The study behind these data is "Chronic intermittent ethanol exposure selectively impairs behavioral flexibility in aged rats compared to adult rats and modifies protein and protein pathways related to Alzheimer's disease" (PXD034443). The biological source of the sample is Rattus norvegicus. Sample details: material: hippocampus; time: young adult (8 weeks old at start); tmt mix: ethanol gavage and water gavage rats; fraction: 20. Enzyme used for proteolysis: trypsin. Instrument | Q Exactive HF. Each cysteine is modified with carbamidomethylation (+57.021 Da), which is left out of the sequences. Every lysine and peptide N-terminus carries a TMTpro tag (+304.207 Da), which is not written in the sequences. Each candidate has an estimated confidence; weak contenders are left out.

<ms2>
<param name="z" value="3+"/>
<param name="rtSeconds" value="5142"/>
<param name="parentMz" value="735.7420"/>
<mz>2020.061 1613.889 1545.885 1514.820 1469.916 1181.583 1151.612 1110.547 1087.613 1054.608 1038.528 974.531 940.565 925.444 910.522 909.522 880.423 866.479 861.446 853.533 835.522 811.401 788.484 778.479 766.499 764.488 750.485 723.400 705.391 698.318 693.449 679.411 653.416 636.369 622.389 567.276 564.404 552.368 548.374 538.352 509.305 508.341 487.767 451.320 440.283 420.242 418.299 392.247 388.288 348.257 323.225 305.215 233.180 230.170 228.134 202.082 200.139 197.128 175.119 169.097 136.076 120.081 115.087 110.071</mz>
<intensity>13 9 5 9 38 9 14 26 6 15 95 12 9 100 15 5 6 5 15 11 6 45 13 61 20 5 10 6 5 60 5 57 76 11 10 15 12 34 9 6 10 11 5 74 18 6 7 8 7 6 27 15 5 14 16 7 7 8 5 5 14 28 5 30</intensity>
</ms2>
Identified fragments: 451.320 [y1] | 552.368 [y2] | 653.416 [y3] | 766.499 [y4] | 853.533 [y5] | 940.565 [y6] | 1054.608 [y7] | 420.242 [b1] | 567.276 [b2] | 698.318 [b3] | 811.401 [b4] | 925.444 [b5] | 1038.528 [b6] | 1151.612 [b7] | 835.522 [y5-H2O] | 861.446 [b5-CH4SO] | 974.531 [b6-CH4SO] | 1087.613 [b7-CH4SO] | 392.247 [a1] | 200.139 [int. LN-CO] | 202.082 [int. NS] | 228.134 [int. LN] | 305.215 [intact tag]
Leading candidate: DM[+15.9949]MLNIINSSITTK [almost certain]
Formula: C82[13C]14H167N19[15N]4O30S2
Monoisotopic mass: 2204.2042 Da
Precursor error: -0.0 ppm
Share of listed intensity explained: 55%
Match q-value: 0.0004
Protein's organism: Rattus norvegicus
Measured neutral mass: 2204.204 Da